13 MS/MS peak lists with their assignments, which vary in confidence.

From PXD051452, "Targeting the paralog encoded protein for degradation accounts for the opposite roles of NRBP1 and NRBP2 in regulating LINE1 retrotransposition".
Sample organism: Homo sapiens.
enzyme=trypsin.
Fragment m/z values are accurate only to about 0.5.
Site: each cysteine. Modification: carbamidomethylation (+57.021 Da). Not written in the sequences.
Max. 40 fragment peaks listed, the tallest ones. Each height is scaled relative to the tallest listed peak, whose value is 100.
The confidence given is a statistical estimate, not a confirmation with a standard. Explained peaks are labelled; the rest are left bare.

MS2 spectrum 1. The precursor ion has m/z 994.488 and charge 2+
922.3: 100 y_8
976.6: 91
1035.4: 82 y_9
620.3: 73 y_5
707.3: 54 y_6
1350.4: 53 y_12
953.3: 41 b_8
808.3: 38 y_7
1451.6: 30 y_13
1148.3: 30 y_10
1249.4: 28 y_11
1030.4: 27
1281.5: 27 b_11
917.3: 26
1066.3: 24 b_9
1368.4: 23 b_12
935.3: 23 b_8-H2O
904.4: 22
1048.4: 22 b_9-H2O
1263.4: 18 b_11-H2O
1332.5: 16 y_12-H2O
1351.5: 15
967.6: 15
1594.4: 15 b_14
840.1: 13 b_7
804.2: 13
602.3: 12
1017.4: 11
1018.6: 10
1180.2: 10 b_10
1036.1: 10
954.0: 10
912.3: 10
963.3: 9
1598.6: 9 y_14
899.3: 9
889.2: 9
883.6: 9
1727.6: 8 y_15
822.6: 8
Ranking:
* IM(ox)EFTTTLLNTSPEGW(kyn)K (85%)

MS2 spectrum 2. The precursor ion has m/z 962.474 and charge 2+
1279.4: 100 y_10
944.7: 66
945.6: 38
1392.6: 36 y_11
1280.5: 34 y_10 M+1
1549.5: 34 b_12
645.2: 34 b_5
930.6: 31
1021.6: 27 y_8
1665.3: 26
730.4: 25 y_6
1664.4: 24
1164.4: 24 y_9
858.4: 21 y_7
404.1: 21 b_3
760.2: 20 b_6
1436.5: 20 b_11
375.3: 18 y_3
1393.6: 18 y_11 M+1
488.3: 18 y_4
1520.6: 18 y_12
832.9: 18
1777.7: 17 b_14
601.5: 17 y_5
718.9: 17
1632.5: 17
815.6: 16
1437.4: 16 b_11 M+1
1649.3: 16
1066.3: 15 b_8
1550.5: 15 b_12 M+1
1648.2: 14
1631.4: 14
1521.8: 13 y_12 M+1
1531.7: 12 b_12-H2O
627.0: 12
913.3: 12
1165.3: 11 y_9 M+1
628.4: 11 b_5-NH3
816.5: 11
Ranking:
* M(ox)QQQLDE(me)YQELLDIK (90%)

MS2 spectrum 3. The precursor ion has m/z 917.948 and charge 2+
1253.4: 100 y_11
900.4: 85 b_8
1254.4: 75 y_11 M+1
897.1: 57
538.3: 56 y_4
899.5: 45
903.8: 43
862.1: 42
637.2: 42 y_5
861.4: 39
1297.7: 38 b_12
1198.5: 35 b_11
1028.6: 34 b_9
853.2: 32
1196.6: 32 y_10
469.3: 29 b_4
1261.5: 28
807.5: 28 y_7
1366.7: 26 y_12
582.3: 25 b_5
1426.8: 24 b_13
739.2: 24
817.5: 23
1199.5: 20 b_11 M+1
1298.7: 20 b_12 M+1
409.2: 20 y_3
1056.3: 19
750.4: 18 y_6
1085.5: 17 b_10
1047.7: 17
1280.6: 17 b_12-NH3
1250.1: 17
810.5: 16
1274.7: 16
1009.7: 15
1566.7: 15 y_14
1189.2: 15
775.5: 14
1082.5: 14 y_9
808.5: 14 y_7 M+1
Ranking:
* (+26)-LEAELGNM(ox)QGLVEDFK (80%)

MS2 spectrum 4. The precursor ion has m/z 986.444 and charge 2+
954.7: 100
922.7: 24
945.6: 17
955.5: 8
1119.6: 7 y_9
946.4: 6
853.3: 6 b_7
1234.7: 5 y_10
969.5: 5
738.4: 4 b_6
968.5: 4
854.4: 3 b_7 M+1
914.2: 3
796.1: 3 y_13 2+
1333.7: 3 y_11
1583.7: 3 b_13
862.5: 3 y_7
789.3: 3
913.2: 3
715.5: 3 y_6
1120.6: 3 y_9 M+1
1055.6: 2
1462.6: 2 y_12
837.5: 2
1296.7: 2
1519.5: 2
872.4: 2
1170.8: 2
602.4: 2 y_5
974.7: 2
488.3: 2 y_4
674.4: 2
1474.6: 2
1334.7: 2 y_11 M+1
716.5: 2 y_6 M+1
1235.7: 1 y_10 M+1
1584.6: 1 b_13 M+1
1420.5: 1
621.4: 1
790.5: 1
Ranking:
* M(diox)SMKEVDEQM(ox)LNVQNK (25%)
* MSM(diox)KEVDEQM(ox)LNVQNK (15%)

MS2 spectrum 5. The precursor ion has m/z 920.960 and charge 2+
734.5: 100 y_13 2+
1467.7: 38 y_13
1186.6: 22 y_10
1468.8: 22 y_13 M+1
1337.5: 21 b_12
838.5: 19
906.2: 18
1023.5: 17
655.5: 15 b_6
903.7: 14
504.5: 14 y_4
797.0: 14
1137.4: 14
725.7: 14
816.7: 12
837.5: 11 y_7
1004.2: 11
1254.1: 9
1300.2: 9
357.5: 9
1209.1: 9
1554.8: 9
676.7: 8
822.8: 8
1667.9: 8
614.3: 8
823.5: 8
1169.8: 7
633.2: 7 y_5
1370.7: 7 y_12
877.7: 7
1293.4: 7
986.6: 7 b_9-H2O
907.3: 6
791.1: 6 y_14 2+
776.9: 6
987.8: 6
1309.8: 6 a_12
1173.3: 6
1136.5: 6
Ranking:
* (ac)-AFIPAIDSFGFETDLR (40%)

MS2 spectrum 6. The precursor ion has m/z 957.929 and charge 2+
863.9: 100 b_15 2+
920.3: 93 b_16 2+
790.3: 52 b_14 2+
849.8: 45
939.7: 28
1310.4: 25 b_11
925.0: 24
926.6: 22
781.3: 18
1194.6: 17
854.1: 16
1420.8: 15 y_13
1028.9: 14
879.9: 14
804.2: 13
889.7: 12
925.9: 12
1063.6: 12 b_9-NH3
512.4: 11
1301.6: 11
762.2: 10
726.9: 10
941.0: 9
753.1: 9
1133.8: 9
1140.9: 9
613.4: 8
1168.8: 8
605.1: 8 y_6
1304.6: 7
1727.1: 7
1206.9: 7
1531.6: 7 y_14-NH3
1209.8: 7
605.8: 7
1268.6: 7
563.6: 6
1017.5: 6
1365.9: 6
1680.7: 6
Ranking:
* (+26)-VLQQGHFEDDDPDGFLG (30%)

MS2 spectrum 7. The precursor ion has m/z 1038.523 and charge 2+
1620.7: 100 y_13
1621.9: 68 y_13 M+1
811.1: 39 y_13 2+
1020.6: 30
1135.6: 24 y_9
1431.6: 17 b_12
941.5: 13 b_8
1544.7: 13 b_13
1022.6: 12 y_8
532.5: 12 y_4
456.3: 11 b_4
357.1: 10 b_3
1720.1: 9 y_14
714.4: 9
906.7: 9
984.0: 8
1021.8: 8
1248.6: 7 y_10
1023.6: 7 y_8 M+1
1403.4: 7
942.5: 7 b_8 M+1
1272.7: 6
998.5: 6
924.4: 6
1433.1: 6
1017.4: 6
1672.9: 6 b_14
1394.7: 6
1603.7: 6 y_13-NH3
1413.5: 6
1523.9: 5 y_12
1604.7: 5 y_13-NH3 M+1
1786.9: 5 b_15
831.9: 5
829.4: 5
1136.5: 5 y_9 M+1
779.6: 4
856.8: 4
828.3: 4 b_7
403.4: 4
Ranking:
* (+26)-TTQVPQFILDDFIQNDR (90%)

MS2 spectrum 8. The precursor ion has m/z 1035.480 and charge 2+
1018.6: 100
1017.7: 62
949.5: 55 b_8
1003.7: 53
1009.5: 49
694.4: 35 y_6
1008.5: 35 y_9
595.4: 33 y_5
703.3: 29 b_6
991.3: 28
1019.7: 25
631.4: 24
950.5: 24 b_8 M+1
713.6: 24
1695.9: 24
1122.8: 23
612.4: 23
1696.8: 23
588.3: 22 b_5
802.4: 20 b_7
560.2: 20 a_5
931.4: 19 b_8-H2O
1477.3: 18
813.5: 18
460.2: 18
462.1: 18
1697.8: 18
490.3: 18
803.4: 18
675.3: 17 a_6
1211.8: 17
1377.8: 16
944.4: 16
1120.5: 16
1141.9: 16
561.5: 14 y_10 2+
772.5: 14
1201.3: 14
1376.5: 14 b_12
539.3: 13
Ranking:
* (ac)-VADEMDVM(ox)LGQEVGYSIR (40%)

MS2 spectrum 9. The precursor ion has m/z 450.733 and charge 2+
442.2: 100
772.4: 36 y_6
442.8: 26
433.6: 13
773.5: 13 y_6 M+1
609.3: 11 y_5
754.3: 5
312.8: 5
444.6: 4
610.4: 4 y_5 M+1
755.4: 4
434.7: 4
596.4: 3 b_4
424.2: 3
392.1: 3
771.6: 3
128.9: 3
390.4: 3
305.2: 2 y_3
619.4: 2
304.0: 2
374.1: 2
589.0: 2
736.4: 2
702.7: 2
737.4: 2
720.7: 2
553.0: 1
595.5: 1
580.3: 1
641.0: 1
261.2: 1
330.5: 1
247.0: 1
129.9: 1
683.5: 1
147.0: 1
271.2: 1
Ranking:
* KYNW(kyn)SAK (80%)

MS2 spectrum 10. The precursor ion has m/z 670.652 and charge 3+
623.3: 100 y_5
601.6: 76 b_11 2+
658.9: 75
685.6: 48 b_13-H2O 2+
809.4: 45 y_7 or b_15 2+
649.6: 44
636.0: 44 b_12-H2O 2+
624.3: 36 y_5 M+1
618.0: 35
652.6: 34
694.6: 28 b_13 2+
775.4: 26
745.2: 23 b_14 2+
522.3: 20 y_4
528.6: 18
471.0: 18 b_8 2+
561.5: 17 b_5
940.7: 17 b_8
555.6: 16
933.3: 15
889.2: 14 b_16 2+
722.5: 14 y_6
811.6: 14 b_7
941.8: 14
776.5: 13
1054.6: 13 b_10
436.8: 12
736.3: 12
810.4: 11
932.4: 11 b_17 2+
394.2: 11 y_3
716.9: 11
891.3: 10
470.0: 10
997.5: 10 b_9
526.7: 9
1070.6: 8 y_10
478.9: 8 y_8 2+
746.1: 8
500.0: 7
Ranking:
* (+26)-KGHVLSYEGGM(ox)SVTQCSK (75%)

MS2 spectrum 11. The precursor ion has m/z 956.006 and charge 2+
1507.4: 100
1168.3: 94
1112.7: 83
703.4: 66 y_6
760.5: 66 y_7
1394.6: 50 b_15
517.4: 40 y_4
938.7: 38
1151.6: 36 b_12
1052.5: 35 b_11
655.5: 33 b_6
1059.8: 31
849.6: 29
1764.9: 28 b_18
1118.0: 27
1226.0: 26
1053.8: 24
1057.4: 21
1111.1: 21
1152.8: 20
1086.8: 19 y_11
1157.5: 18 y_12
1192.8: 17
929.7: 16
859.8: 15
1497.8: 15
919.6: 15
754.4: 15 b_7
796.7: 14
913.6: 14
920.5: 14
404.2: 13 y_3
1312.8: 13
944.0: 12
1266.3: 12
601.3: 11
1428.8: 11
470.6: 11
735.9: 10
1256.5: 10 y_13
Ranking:
* (+26)-LSVEEAVAAGVVGGEIQEK (90%)

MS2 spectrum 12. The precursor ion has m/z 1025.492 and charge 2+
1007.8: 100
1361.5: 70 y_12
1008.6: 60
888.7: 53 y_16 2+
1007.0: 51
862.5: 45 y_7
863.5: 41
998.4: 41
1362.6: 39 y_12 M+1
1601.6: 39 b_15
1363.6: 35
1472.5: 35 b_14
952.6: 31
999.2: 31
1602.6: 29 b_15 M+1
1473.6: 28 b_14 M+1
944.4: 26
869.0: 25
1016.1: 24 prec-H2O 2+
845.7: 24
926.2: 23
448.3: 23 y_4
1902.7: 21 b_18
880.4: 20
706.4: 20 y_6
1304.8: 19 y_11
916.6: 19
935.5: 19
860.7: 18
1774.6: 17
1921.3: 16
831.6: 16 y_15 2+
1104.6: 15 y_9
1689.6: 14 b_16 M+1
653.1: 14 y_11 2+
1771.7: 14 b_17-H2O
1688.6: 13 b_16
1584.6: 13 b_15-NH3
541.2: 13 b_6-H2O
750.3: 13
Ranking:
* GSENGNEGSLLEREESTLK via the M+1 peak (99%)

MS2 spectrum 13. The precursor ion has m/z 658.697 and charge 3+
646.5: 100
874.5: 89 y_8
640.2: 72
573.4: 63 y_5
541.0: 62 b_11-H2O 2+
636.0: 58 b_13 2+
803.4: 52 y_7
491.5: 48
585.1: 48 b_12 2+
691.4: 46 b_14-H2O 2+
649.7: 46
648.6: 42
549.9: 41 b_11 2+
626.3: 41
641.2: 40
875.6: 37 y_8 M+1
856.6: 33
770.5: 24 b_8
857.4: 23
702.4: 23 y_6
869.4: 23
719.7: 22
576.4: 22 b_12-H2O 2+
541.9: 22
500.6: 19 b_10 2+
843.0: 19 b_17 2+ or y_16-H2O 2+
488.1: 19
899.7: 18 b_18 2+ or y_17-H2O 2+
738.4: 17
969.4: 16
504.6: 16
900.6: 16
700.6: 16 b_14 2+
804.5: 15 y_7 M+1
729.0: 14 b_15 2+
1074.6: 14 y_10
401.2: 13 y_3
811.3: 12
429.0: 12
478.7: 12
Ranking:
* VGLKDASVQTVATEGDLLR via the M+2 peak (99%)